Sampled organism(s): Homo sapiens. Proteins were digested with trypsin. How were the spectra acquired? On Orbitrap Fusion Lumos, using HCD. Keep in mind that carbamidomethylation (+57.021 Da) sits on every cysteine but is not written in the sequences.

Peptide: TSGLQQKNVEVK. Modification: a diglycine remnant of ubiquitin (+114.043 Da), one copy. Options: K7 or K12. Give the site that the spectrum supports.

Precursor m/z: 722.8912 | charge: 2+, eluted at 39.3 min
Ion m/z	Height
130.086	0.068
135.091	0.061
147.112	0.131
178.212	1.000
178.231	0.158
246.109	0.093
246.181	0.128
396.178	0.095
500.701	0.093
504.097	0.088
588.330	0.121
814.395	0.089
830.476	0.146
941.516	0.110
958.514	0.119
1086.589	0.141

What is seen for y1 at 147.112 and y2 at 246.181 fits K7 and does not fit K12. The modified site is K7, giving TSGLQQK(+114.04)NVEVK.

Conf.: 0.99
Interpreted peaks: 130.086 = y1-NH3, 147.112 = y1, 246.109 = b3, 246.181 = y2, 588.330 = y5, 830.476 = y6, 941.516 = y7-NH3, 958.514 = y7, 1086.589 = y8